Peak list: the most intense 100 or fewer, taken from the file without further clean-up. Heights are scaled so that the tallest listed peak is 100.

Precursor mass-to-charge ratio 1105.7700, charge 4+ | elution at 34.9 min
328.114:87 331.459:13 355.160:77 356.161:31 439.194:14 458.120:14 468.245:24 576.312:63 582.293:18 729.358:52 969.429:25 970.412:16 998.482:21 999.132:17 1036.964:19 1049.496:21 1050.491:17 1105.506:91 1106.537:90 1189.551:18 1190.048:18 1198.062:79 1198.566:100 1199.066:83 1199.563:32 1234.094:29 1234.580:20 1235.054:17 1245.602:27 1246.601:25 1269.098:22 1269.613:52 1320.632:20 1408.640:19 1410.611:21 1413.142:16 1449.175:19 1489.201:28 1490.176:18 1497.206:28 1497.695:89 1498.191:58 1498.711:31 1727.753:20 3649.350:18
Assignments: y5 at 576.312; y9 at 1049.496; y11 +PV at 1245.602; y15 at 1727.753; y21++ at 1198.062; y23++ +AA at 1269.098; y28++ at 1497.206; y28+++ at 998.482; b3 +QEP at 355.160; y21-NH3++ at 1189.551; b8-NH3 at 969.429; b12-H2O at 1408.640; p++++ at 1105.506; PDD internal at 328.114; PQEI internal at 468.245; PQEINF internal at 729.358; b3 13C at 356.161; y9 13C at 1050.491; y21-NH3++ 13C at 1190.048; y21++ 13C at 1198.566; y21++ 13C2 at 1199.066; y21++ 13C3 at 1199.563; y11 13C at 1246.601; y28++ 13C at 1497.695; y28++ 13C2 at 1498.191
First choice: QEPQEINFPDDLPGSNTAAPVQETLHGC[+57.0215]QPVTQEDGKESR picked at isotope +1
Confidence: 55%
Competing matches: another sequence or form, probability 45%

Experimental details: The sample originates from Homo sapiens. The sample was digested using trypsin. The data were collected using HCD fragmentation.